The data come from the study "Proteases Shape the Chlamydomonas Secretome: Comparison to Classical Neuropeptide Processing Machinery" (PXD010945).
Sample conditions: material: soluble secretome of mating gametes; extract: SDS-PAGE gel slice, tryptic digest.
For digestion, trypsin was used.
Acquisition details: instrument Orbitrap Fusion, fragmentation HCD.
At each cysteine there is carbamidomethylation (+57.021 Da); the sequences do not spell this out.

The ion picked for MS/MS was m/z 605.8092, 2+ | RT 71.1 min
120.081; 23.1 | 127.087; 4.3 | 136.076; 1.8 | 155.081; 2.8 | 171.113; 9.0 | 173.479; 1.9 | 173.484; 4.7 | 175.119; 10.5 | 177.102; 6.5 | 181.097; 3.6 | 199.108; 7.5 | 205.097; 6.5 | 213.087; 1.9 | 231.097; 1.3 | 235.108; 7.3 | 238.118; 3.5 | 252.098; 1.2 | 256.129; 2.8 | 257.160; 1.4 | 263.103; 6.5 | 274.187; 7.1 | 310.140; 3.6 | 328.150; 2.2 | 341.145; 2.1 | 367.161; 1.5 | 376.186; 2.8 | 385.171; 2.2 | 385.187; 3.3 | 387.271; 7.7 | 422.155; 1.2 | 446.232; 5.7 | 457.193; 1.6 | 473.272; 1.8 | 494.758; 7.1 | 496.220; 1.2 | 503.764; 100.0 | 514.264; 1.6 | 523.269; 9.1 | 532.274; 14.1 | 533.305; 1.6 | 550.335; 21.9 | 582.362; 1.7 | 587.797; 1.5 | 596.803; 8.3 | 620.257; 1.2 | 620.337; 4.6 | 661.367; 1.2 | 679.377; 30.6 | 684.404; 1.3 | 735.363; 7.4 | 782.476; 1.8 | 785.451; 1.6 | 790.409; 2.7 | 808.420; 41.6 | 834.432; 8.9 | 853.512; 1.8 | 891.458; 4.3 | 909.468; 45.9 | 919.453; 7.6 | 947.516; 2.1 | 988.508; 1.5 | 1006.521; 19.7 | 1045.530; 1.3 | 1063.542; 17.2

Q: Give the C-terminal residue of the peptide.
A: Residue: arginine (R).

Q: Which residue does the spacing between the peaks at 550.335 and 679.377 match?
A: The observed gap, 129.042, agrees with the residue mass of glutamate (E), 129.043.

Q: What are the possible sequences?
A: FGPTEEYIVR
Probability: 99%
Next best: -

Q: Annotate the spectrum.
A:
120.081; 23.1 [immonium F] | 127.087; 4.3 [internal-GP-CO] | 136.076; 1.8 [immonium Y] | 155.081; 2.8 [internal-GP] | 171.113; 9.0 [internal-PT-CO] | 173.479; 1.9 [unassigned] | 173.484; 4.7 [unassigned] | 175.119; 10.5 [y1] | 177.102; 6.5 [a2] | 181.097; 3.6 [internal-PT-H2O] | 199.108; 7.5 [internal-PT] | 205.097; 6.5 [b2] | 213.087; 1.9 [internal-TE-H2O] | 231.097; 1.3 [internal-TE] | 235.108; 7.3 [unassigned] | 238.118; 3.5 [internal-GPT-H2O] | 252.098; 1.2 [unassigned] | 256.129; 2.8 [internal-GPT] | 257.160; 1.4 [y2-NH3] | 263.103; 6.5 [unassigned] | 274.187; 7.1 [y2] | 310.140; 3.6 [internal-PTE-H2O] | 328.150; 2.2 [internal-PTE] | 341.145; 2.1 [unassigned] | 367.161; 1.5 [unassigned] | 376.186; 2.8 [unassigned] | 385.171; 2.2 [internal-GPTE] | 385.187; 3.3 [b4-H2O] | 387.271; 7.7 [y3] | 422.155; 1.2 [internal-EEY] | 446.232; 5.7 [y7-H2O++] | 457.193; 1.6 [internal-PTEE] | 473.272; 1.8 [unassigned] | 494.758; 7.1 [y8-H2O++] | 496.220; 1.2 [unassigned] | 503.764; 100.0 [y8++] | 514.264; 1.6 [unassigned] | 523.269; 9.1 [y9-H2O++] | 532.274; 14.1 [y9++] | 533.305; 1.6 [y4-NH3] | 550.335; 21.9 [y4] | 582.362; 1.7 [unassigned] | 587.797; 1.5 [unassigned] | 596.803; 8.3 [prec-H2O++] | 620.257; 1.2 [internal-PTEEY] | 620.337; 4.6 [unassigned] | 661.367; 1.2 [y5-H2O] | 679.377; 30.6 [y5] | 684.404; 1.3 [unassigned] | 735.363; 7.4 [unassigned] | 782.476; 1.8 [unassigned] | 785.451; 1.6 [unassigned] | 790.409; 2.7 [y6-H2O] | 808.420; 41.6 [y6] | 834.432; 8.9 [unassigned] | 853.512; 1.8 [unassigned] | 891.458; 4.3 [y7-H2O] | 909.468; 45.9 [y7] | 919.453; 7.6 [unassigned] | 947.516; 2.1 [unassigned] | 988.508; 1.5 [y8-H2O] | 1006.521; 19.7 [y8] | 1045.530; 1.3 [y9-H2O] | 1063.542; 17.2 [y9]

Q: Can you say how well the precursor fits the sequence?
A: Compared with the calculated m/z (605.8088), the error amounts to +0.7 ppm.

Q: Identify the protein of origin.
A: Acetohydroxy-acid reductoisomerase (CHLRE_10g434750v5, A8IAT4), residues 56 to 65.

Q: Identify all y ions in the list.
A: y1, y2, y3, y4, y5, y6, y7, y8 and y9.